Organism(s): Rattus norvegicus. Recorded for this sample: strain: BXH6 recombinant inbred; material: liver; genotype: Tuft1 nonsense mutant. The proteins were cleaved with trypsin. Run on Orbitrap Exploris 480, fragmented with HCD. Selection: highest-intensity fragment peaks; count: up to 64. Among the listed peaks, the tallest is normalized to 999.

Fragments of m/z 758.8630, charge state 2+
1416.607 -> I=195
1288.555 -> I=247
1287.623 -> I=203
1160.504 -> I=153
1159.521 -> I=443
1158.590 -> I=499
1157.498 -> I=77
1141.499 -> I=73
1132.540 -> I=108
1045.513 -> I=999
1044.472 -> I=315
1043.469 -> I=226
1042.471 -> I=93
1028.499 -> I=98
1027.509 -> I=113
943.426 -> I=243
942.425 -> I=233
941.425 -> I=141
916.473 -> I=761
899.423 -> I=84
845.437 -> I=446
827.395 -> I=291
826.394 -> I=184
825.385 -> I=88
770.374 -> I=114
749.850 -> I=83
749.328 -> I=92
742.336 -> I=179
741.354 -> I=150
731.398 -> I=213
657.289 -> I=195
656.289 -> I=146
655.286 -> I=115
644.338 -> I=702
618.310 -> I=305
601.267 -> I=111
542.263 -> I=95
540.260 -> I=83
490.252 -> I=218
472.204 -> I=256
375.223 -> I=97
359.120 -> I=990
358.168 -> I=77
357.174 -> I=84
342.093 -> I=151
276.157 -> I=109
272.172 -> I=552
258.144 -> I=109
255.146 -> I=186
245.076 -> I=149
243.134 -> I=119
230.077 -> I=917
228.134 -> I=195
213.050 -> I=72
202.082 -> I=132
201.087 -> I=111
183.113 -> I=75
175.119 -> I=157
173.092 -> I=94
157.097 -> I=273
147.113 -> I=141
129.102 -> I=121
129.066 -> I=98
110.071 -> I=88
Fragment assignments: [(147.113, "y1 +K"), (276.157, "y2 +E"), (375.223, "y3 +V"), (490.252, "y4 +D"), (618.310, "y5 +Q"), (731.398, "y6 +I"), (845.437, "y7 +N"), (916.473, "y8 +A"), (1045.513, "y9 +E"), (1158.590, "y10 +L"), (230.077, "b2 +ND"), (359.120, "b3 +E"), (472.204, "b4 +L"), (129.102, "y1-H2O"), (258.144, "y2-H2O"), (1027.509, "y9-H2O"), (1028.499, "y9-NH3"), (213.050, "b2-NH3"), (342.093, "b3-NH3"), (202.082, "a2"), (749.850, "prec-H2O++"), (173.092, "int(EA-CO)"), (201.087, "int(EA)"), (228.134, "int(NI)"), (243.134, "int(EL)"), (245.076, "int(DE)"), (357.174, "int(IQD)")]
Rank 1: NDELEANIQDVEK, 0.99
Calculated monoisotopic mass: 1515.7053 Da
Error: +4.1 ppm
Share of listed intensity explained: 52%
Bonds covered: 11 of 12
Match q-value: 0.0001
Precursor neutral mass: 1515.711 Da
Residues whose order the peaks leave open: N1-D2